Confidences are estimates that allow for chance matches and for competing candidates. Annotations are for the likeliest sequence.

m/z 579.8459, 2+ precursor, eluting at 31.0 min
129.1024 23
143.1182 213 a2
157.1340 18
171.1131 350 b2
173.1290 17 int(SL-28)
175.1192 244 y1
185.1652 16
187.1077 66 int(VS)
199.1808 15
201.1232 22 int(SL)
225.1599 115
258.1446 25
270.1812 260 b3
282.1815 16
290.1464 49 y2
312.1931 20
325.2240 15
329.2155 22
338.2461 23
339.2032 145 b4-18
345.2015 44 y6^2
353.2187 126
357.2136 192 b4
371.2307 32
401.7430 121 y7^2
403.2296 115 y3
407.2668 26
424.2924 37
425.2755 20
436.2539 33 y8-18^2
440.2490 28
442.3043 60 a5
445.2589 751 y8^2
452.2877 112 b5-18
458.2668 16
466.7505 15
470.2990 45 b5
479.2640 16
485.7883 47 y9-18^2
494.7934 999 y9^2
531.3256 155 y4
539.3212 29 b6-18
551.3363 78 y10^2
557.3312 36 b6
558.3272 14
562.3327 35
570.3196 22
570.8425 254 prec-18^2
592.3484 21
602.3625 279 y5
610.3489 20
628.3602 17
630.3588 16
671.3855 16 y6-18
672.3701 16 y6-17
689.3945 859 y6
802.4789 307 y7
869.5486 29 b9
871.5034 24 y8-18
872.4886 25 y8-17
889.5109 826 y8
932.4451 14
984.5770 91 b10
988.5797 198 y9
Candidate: GLVSLSAKIDR
Probability correct: 0.99
Precursor mass error: +0.4 ppm
Share of listed intensity explained: 90%
Bonds covered: 10 of 10
Measured neutral mass: 1157.677 Da
Order not fixed by the main ion series: none

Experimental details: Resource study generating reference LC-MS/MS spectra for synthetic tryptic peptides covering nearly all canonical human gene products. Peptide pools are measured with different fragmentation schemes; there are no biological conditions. Sample details: run type: standard. Method used for fragmentation: HCD. Sample: chemically synthesised peptides.